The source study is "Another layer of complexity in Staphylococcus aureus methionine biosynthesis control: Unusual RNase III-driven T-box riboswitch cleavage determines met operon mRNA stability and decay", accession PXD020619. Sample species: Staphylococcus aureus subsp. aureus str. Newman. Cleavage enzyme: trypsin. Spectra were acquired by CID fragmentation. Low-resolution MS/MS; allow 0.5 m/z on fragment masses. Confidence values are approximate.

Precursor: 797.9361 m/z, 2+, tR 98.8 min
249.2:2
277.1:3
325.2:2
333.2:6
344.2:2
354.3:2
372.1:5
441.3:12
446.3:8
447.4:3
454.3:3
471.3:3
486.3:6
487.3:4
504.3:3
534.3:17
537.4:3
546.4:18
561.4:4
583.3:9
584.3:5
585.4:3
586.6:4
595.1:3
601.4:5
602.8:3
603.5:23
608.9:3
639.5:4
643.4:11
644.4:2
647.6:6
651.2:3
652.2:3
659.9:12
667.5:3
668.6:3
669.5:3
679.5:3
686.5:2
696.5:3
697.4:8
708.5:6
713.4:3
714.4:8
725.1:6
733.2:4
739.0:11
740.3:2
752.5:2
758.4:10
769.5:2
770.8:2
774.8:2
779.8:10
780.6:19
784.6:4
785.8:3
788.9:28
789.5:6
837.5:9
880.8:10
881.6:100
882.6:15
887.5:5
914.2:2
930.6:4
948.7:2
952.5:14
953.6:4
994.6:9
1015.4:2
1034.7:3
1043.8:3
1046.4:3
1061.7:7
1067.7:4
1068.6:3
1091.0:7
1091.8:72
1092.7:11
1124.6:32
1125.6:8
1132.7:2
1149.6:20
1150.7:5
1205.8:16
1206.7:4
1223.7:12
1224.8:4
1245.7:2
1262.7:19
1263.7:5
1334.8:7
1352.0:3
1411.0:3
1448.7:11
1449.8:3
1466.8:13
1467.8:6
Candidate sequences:
1. EFINPLPHISYVR[+10.0083]: very high
Modifications: a heavy SILAC label on R13
Molecular formula: C69[13C]6H113N15[15N]4O19
Monoisotopic mass: 1593.8543 Da
Error: +2.1 ppm
Bonds covered: 9 of 12
Protein's organism: Staphylococcus aureus
Precursor neutral mass: 1593.858 Da
Order not shown by the fragments: E1-F2, Y11-R13
Peak labels:
249.2: a2
441.3: y7 2+
447.4: y3
486.3: b4-H2O
504.3: b4
534.3: y4
546.4: y9 2+
583.3: b5-H2O
601.4: b5
603.5: y10 2+
659.9: y11 2+
686.5: a6
696.5: b6-H2O
697.4: b6-NH3
714.4: b6
784.6: y6
788.9: parent-H2O 2+
881.6: y7
882.6: y7 iso1
930.6: b8-H2O
948.7: b8
994.6: y8
1043.8: b9-H2O
1061.7: b9
1091.8: y9
1092.7: y9 iso1
1205.8: y10
1206.7: y10 iso1